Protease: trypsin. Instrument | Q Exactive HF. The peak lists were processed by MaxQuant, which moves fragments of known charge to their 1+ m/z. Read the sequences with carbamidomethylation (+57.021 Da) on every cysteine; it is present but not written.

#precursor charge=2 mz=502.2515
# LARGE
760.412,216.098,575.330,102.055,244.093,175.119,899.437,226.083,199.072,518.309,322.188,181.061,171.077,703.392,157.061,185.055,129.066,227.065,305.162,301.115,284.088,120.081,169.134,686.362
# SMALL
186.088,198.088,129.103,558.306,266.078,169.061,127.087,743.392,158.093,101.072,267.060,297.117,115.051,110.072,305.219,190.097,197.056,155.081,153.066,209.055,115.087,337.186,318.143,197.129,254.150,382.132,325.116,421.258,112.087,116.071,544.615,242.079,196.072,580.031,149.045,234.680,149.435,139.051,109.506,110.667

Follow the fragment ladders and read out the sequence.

Precursor m/z 502.2515, charge 2+, neutral mass 1002.488 Da.

y series from the C-terminal end, starting value H2O + H+ (19.018):
y1 175.119: +156.101 = R
y2 322.188: +147.069 = F
y3 421.258: +99.070 = V
y4 518.309: +97.051 = P
y5 575.330: +57.021 = G
y6 703.392: +128.062 = Q
y7 760.412: +57.020 = G
Delta (MH+ - last y): 243.08 = possibly D + Q, or E + N, or G + W (order not shown)

b series, read from the N-terminus, starting from a proton (1.007):
b2 244.093: +243.086 = possibly D + Q, or E + N, or G + W (order not shown)
b3 301.115: +57.022 = G

Sequence with mass gaps: <243.086>GQGPVFR.

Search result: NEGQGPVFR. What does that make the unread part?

- NE: calculated 243.086, observed 243.086
Its calculated mass is 1002.488 Da, and the precursor gives 1002.488.

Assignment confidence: firm, 99%
Peak labels: imm. Q (101.07) | imm. E (102.06) | imm. R-NH3 (112.09) | imm. F (120.08) | int GP-CO (127.09) | int GP (155.08) | y1-NH3 (158.09) | int PV-CO (169.13) | y1 (175.12) | int GQ (186.09) | int PV (197.13) | a2 (216.10) | b2-H2O (226.08) | b2-NH3 (227.07) | b2 (244.09) | int GPV (254.15) | b3-NH3 (284.09) | b3 (301.12) | y2-NH3 (305.16) | y2 (322.19) | y3 (421.26) | y4 (518.31) | y5-NH3 (558.31) | y5 (575.33) | y6-NH3 (686.36) | y6 (703.39) | y7-NH3 (743.39) | y7 (760.41)